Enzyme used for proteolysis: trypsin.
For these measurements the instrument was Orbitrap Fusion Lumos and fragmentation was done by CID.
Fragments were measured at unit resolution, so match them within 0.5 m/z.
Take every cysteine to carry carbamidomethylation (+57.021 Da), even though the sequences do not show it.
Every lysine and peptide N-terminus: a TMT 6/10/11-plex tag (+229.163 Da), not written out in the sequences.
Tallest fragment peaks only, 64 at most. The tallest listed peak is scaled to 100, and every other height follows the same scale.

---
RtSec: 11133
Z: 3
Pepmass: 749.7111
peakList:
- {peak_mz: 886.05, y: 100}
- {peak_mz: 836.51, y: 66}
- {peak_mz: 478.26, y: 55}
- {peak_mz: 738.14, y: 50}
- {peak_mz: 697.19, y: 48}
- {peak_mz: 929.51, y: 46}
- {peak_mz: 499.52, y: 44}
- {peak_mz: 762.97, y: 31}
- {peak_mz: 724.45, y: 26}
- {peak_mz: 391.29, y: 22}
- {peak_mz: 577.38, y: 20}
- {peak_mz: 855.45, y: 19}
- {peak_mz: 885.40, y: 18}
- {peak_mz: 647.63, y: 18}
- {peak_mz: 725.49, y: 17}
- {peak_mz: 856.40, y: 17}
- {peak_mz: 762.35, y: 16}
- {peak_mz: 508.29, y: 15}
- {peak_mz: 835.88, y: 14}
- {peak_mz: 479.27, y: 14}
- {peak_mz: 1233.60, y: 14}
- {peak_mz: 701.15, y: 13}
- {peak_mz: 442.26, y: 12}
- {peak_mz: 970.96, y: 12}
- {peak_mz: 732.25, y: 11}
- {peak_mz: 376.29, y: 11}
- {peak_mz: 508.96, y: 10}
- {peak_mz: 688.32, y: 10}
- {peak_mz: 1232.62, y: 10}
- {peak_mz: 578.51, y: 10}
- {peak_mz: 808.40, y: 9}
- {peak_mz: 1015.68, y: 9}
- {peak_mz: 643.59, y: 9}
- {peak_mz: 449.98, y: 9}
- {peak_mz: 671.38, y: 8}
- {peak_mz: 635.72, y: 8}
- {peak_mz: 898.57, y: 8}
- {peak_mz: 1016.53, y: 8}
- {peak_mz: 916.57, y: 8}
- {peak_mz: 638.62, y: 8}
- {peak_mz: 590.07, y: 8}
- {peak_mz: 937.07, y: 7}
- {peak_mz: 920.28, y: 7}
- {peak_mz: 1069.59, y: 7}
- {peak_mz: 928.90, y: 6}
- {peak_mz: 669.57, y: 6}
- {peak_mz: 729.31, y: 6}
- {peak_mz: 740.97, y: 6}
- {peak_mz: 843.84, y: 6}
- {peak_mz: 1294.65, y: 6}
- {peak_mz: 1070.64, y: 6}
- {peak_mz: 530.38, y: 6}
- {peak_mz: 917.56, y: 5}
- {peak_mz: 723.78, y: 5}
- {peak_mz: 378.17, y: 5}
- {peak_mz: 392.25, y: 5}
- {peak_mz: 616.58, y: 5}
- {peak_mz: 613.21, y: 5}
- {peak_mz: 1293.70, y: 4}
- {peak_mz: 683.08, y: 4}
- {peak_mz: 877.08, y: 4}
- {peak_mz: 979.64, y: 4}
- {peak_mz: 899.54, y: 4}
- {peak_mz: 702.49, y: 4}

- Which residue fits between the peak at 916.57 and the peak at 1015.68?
  The interval measures 99.11 and matches valine (V), residue mass 99.07.

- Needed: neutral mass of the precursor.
  By the relation M = (m/z − 1.00728) × 3, M is 2246.111 Da.

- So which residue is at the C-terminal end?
  R = arginine.

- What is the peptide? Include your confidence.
  TQALDGTVYDVMFVSTDR 0.99

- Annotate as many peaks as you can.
  391.29 -> y3; 392.25 -> y3 iso1; 442.26 -> b2-NH3; 478.26 -> y4; 479.27 -> y4 iso1; 530.38 -> b3; 577.38 -> y5; 578.51 -> y5 iso1; 590.07 -> b9++; 643.59 -> b4; 647.63 -> b10++; 697.19 -> b11++; 724.45 -> y6; 762.35 -> b12++; 835.88 -> b13++; 855.45 -> y7; 885.40 -> b14++; 898.57 -> b7-H2O; 916.57 -> b7; 917.56 -> b7 iso1; 979.64 -> b16++; 1015.68 -> b8; 1069.59 -> y9; 1070.64 -> y9 iso1; 1232.62 -> y10; 1293.70 -> b10

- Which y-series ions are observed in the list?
  y3, y4, y5, y6, y7, y9 and y10.